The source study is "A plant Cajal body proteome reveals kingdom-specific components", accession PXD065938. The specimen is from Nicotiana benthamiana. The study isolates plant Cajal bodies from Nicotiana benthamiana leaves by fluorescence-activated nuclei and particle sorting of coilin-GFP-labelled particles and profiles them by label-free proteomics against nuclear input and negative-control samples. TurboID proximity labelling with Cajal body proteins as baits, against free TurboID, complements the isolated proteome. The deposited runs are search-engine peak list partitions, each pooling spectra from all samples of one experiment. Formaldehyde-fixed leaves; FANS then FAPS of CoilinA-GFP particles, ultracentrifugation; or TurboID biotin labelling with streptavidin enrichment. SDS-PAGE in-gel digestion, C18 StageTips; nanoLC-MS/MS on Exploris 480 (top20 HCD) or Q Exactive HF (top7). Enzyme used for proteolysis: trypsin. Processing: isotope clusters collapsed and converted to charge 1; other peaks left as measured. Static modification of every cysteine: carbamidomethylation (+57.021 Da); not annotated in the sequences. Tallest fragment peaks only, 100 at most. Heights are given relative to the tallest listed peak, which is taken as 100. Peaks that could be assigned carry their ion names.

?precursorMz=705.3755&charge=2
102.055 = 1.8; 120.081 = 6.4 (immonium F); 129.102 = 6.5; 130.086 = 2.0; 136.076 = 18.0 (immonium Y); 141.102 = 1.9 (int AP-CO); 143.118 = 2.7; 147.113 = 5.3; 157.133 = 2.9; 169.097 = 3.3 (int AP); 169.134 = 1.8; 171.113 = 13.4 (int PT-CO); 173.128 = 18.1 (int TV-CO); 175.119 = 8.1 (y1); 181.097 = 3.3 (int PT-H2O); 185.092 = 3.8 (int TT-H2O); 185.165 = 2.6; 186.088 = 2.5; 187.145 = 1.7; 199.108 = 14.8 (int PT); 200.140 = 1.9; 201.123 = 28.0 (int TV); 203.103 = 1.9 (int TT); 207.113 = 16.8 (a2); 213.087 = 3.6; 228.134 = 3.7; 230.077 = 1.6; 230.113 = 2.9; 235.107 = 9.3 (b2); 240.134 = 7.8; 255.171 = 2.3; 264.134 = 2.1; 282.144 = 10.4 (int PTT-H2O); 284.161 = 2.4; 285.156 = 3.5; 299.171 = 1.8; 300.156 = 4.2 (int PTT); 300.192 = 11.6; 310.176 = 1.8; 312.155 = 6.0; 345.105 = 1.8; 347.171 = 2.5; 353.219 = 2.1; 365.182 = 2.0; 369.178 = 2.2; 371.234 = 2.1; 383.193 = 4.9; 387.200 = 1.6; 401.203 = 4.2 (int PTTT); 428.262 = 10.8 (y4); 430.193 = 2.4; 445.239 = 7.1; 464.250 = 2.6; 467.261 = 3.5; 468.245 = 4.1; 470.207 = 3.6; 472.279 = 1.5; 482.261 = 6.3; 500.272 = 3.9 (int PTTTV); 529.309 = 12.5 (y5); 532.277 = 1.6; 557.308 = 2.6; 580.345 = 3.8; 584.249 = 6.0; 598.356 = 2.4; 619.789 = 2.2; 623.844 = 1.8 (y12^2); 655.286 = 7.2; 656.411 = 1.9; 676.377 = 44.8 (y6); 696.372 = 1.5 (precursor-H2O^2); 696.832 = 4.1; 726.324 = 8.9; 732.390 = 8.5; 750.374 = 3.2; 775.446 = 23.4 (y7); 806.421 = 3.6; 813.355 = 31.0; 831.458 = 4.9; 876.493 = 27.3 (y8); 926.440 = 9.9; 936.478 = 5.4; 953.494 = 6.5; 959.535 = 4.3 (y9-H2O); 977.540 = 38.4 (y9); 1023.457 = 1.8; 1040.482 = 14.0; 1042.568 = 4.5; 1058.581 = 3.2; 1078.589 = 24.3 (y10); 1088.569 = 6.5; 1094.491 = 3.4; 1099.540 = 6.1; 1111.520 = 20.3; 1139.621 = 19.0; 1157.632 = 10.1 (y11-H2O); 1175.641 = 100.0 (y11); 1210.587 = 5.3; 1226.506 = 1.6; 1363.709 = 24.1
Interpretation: YAPTTTVFTGPVR
ID confidence: firm
Modifications: none | Calculated monoisotopic mass: 1408.7351 Da | Mass error: +1.0 ppm | Explained intensity: 57% | Bond coverage: 10 of 12 | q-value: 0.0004 | Observed mass: 1408.736 Da | Residues the ladder does not order: G10-V12